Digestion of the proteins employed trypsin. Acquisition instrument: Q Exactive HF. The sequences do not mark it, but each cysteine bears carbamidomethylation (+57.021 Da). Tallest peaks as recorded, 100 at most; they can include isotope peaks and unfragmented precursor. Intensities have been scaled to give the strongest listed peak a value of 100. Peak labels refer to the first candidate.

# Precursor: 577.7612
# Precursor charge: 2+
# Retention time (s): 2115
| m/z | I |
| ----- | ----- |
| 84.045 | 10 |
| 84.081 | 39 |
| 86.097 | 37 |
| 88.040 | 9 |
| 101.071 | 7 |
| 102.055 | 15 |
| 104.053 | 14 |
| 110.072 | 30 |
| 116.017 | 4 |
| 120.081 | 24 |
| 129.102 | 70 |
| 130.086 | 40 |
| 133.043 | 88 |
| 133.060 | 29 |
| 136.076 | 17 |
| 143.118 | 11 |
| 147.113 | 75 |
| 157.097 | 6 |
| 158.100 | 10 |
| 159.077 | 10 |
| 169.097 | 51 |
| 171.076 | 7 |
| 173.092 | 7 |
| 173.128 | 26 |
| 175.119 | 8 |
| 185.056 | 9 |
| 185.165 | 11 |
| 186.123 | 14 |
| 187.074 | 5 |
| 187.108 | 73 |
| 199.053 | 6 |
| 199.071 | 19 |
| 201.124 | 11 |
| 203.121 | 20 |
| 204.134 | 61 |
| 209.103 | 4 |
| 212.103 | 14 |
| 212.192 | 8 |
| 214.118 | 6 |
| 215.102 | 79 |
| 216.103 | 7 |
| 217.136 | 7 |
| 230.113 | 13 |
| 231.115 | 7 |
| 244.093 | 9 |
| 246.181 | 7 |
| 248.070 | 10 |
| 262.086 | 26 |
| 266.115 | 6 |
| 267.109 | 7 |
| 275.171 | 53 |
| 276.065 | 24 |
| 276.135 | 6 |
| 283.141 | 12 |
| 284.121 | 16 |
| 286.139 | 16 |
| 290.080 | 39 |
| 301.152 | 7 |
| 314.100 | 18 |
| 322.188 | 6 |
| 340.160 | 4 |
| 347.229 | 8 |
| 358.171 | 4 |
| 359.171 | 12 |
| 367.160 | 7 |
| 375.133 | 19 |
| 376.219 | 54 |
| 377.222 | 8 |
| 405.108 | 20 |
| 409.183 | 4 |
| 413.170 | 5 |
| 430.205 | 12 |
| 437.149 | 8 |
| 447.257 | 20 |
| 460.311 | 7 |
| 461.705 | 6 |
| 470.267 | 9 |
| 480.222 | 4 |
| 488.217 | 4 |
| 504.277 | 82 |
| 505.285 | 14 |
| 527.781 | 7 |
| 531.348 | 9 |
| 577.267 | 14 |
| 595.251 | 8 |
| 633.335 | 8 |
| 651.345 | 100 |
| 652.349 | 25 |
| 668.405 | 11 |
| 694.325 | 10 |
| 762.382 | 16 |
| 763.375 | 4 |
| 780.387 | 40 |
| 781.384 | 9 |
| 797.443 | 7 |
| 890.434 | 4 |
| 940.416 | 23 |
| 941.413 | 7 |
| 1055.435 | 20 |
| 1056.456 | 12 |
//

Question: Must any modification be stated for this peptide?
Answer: Modifications to report: none.

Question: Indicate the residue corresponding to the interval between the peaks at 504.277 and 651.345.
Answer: The gap is 147.068, which matches phenylalanine (F), residue mass 147.068.

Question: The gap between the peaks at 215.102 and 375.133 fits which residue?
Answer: They sit 160.031 apart, and that matches cysteine (C) with carbamidomethylation (residue mass 160.031).

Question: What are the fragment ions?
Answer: immonium E-H2O (84.045) | immonium K-NH3 (84.081) | immonium D (88.040) | immonium E (102.055) | immonium F (120.081) | y1-H2O (129.102) | y1-NH3 (130.086) | immonium C(cam) (133.043) | y1 (147.113) | int AT (173.092) | y2-H2O (186.123) | a2 (187.108) | y2 (204.134) | int GAT-H2O (212.103) | b2 (215.102) | b2 isotope (216.103) | int GAT (230.113) | int DC-CO (248.070) | int CE-CO (262.086) | y3 (275.171) | int DC (276.065) | int FGA (276.135) | int CE (290.080) | int GATA (301.152) | b3 (375.133) | y4 (376.219) | y4 isotope (377.222) | int DCE (405.108) | int CEF (437.149) | y5 (447.257) | y9-H2O^2+ (461.705) | y6 (504.277) | y6 isotope (505.285) | y7-H2O (633.335) | y7 (651.345) | y7 isotope (652.349) | y8-H2O (762.382) | y8 (780.387) | y8 isotope (781.384) | y9 (940.416) | y9 isotope (941.413)

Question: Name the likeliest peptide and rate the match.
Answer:
  VDCEFGATAGK - 0.99

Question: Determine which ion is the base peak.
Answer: m/z 651.345 = y7; the last 7 residues (FGATAGK), charge 1+.

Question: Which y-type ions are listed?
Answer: y1, y2, y3, y4, y5, y6, y7, y8 and y9.

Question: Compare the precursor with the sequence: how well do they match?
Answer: Theoretical m/z = 577.7610, thus error = +0.4 ppm.

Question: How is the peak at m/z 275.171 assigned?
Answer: At m/z 275.171 the ion is y3, which denotes the last 3 residues (AGK), charge 1+.